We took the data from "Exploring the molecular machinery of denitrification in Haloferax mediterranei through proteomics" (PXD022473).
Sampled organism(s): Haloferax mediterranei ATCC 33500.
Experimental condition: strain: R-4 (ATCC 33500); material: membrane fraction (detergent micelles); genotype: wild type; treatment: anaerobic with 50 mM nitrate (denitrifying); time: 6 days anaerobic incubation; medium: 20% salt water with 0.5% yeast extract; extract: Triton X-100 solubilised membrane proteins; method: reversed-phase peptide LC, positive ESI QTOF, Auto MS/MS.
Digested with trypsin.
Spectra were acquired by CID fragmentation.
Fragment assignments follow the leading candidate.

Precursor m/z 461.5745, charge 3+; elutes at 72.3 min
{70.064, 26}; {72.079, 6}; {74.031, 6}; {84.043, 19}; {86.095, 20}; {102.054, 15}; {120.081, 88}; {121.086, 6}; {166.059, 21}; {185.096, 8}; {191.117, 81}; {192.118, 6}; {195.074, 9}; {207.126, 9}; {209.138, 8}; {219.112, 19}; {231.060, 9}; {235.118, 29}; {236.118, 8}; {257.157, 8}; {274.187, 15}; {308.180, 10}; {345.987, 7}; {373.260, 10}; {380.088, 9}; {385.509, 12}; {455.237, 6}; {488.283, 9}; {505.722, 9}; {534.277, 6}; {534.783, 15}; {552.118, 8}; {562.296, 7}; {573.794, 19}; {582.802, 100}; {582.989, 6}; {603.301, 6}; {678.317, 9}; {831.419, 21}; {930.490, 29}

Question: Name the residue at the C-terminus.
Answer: The residue is arginine (R).

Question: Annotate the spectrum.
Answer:
274.187	y2 +VR
373.260	y3 +V
488.283	y4 +D
603.301	y5 +D
831.419	y7 +DL
930.490	y8 +V
534.277	y9^2 +H
582.802	y10^2 +P
219.112	b2 +AF
257.157	y2-NH3
573.794	y10-H2O^2
191.117	a2
231.060	internal DD
235.118	internal PH
562.296	internal PHVDL
70.064	imm(P)
72.079	imm(V)
86.095	imm(L/I)
120.081	imm(F)
121.086	imm(F) M+1

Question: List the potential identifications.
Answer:
* AFPHVDLDDVVR [99%]

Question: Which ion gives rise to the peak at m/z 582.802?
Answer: m/z 582.802 is due to y10^2, that is, the last 10 residues (PHVDLDDVVR), charge 2+.

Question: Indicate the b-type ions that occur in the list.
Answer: b2.

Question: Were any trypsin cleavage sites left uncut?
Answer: Zero missed sites.

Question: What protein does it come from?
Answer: RecJ like exonuclease (HFX_1016, I3R3C4), residues 165 to 176.